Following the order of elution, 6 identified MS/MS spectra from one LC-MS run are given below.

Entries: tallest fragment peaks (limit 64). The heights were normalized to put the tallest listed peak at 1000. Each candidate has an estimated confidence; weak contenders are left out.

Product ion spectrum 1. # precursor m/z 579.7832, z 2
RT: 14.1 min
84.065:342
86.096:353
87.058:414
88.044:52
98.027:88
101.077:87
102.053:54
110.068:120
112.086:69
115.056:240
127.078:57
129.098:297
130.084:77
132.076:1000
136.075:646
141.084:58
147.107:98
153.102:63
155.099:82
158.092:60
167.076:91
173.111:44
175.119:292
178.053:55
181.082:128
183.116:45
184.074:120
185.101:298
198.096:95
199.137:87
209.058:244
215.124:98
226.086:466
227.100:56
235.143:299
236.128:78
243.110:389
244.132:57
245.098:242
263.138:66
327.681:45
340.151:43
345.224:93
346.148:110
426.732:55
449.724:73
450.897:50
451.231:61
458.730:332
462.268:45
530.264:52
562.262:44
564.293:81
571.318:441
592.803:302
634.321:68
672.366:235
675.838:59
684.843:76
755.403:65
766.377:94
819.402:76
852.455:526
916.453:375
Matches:
#1 NQPM[Oxidation]TPEAVR [99%]
From protein: Peroxisomal multifunctional enzyme type 2 (Hsd17b4, P51660)
Marked peaks: 175.119 (y1); 345.224 (y3); 571.318 (y5); 672.366 (y6); 819.402 (y7); 916.453 (y8); 458.730 (y8^2+); 243.110 (b2); 158.092 (y1-NH3); 327.681 (y6-H2O^2+); 755.403 (y7-CH4SO); 852.455 (y8-CH4SO); 426.732 (y8-CH4SO^2+); 449.724 (y8-H2O^2+); 112.086 (immonium R-NH3)

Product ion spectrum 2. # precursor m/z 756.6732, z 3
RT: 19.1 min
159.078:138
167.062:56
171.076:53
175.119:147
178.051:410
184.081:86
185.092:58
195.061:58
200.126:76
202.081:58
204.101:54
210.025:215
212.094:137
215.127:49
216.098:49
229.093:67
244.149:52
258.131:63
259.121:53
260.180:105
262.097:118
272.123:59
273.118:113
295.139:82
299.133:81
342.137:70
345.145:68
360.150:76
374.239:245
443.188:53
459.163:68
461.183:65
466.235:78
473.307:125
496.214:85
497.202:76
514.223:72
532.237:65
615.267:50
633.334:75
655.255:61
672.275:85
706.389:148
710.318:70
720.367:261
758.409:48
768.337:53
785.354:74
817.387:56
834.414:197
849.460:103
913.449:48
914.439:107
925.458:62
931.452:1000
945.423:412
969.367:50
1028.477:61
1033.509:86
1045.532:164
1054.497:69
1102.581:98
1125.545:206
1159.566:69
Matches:
#1 TGNSTATC[Carbamidomethyl]TTNNNPNSC[Carbamidomethyl]VNIK [99%]
From protein: Potassium voltage-gated channel subfamily A member 3 (Kcna3, P16390)
Marked peaks: 374.239 (y3); 473.307 (y4); 633.334 (y5); 720.367 (y6); 834.414 (y7); 931.452 (y8); 466.235 (y8^2+); 1159.566 (y10); 159.078 (b2); 273.118 (b3); 360.150 (b4); 532.237 (b6); 817.387 (y7-NH3); 913.449 (y8-H2O); 914.439 (y8-NH3); 1028.477 (y9-NH3); 342.137 (b4-H2O); 443.188 (b5-H2O); 514.223 (b6-H2O); 615.267 (b7-H2O); 202.081 (int(NS)); 216.098 (int(TN)); 229.093 (int(NN)); 299.133 (int(PNS)); 459.163 (int(PNSC[Carbamidomethyl])); 461.183 (int(NSC[Carbamidomethyl]V)); 672.275 (int(PNSC[Carbamidomethyl]VN))

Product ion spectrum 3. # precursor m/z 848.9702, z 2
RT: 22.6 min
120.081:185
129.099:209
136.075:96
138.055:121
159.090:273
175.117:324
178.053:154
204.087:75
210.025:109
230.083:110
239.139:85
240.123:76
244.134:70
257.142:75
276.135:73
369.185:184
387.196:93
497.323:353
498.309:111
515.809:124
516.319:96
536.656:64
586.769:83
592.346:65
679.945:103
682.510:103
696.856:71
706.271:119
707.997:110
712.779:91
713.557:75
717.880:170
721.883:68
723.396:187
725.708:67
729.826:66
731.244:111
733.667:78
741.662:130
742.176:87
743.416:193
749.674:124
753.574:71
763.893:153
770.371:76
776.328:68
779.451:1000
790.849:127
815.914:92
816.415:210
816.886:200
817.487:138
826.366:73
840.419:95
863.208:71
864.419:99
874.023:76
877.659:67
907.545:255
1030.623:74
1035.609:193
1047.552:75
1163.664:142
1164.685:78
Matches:
#1 LSWFQQKPGQPPKR [99%]
Marked peaks: 175.117 (y1); 497.323 (y4); 779.451 (y7); 907.545 (y8); 1035.609 (y9); 1163.664 (y10); 387.196 (b3); 120.081 (immonium F); 159.090 (immonium W)

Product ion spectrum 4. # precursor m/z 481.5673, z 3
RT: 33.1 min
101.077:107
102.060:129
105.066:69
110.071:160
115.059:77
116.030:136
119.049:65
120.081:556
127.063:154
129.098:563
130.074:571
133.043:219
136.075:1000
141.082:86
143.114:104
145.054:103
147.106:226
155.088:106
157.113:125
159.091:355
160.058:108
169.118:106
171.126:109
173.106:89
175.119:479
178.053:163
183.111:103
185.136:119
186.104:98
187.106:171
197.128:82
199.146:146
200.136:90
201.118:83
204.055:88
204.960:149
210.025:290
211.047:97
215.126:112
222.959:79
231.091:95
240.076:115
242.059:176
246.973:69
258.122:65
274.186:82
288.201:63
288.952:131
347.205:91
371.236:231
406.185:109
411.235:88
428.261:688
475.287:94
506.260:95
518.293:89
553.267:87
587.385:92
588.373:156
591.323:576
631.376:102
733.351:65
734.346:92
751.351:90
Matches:
#1 KFTEWC[Carbamidomethyl]YGPVR [99%]
From protein: Transient receptor potential cation channel subfamily V member 2 (Trpv2, Q9WTR1)
Marked peaks: 175.119 (y1); 274.186 (y2); 371.236 (y3); 428.261 (y4); 591.323 (y5); 751.351 (y6); 506.260 (b4); 411.235 (y4-NH3); 130.074 (b2-NH3^2+); 197.128 (int(PV)); 120.081 (immonium F); 133.043 (immonium C(cam)); 136.075 (immonium Y); 159.091 (immonium W)

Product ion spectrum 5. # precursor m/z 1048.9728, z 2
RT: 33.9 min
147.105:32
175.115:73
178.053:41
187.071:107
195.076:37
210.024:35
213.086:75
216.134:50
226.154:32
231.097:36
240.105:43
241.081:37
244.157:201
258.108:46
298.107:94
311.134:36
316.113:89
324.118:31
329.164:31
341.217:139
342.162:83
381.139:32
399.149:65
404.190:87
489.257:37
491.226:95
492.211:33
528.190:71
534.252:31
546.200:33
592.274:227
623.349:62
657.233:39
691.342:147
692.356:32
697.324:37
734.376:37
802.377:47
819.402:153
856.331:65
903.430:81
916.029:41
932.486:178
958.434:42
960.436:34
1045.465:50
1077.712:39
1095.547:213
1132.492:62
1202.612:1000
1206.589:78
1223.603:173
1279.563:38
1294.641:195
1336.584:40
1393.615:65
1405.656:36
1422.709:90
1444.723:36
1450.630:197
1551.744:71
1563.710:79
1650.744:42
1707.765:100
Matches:
#1 ETEGEEQAQYLQVTSC[Carbamidomethyl]PK [99%]
From protein: Potassium voltage-gated channel subfamily A member 2 (Kcna2, P63141)
Marked peaks: 491.226 (y4); 592.274 (y5); 691.342 (y6); 819.402 (y7); 932.486 (y8); 1095.547 (y9); 1223.603 (y10); 1294.641 (y11); 1422.709 (y12); 1551.744 (y13); 231.097 (b2); 546.200 (b5); 226.154 (y2-H2O); 802.377 (y7-NH3); 1206.589 (y10-NH3); 213.086 (b2-H2O); 399.149 (b4-H2O); 528.190 (b5-H2O); 657.233 (b6-H2O); 856.331 (b8-H2O); 316.113 (int(EGE)); 341.217 (int(LQV))

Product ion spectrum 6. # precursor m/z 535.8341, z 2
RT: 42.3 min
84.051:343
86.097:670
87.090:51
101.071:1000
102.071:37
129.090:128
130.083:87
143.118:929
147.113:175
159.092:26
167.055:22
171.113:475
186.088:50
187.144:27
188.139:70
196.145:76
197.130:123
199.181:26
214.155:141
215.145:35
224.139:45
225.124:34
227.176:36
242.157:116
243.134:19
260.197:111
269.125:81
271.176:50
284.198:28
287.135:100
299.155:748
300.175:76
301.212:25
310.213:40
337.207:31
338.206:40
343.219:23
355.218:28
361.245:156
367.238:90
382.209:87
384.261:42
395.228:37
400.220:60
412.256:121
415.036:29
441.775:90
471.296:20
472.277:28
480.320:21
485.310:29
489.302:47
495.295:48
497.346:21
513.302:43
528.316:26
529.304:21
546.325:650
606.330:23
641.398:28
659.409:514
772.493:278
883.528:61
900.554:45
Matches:
#1 GLQILGQTLK [99%]
Marked peaks: 147.113 (y1); 260.197 (y2); 361.245 (y3); 489.302 (y4); 546.325 (y5); 659.409 (y6); 772.493 (y7); 900.554 (y8); 171.113 (b2); 412.256 (b4); 471.296 (y4-H2O); 472.277 (y4-NH3); 528.316 (y5-H2O); 641.398 (y6-H2O); 883.528 (y8-NH3); 441.775 (y8-H2O^2+); 395.228 (b4-NH3); 143.118 (a2); 271.176 (a3); 384.261 (a4); 186.088 (int(GQ)); 199.181 (int(IL-CO)); 227.176 (int(IL)); 269.125 (int(GQT-H2O)); 284.198 (int(ILG)); 287.135 (int(GQT)); 400.220 (int(LGQT)); 86.097 (immonium L/I); 101.071 (immonium Q)

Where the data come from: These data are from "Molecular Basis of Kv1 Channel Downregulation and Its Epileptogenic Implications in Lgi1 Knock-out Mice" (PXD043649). Species of origin: Mus musculus. Experimental condition: extract: anti-Kv1.2 immunoprecipitate (CHAPS-solubilised). The proteins underwent trypsin digestion. Instrument of acquisition: Q Exactive.